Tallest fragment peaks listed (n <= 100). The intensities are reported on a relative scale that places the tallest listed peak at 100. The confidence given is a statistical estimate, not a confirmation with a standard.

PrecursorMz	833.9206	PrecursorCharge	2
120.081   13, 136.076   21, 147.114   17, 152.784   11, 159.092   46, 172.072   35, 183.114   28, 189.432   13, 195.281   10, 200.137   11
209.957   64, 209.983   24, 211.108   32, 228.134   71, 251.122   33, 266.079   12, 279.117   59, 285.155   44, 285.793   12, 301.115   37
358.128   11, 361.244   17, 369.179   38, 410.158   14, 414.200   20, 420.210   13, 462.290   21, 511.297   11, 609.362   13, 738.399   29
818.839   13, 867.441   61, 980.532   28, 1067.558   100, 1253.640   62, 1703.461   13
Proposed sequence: LNGEWSLEEFTTLK
Confidence in the match: confident
Mods: none | Elemental formula: C76H115N17O25 | Mass error: +1.0 ppm | Explained intensity: 62% | Cleavages seen: 11 of 13 | Source protein: Benzaldehyde dehydrogenase YfmT (yfmT, O06478) | Organism: Bacillus subtilis
Fragment matches:
- immonium F, 120.081
- y1, 147.114
- immonium W, 159.092
- int(NG), 172.072
- a2, 200.137
- b2-17, 211.108
- b2, 228.134
- b3, 285.155
- int(NGE), 301.115
- y3, 361.244
- b4, 414.200
- y4, 462.290
- y5, 609.362
- y6, 738.399
- y7, 867.441
- y8, 980.532
- y9, 1067.558
- y10, 1253.640

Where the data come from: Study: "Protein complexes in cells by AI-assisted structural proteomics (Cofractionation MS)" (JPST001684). The sample material stems from Bacillus subtilis subsp. subtilis str. 168. Experimental condition: strain: 168. Protein cleavage by trypsin. Instrument for these spectra: Q Exactive.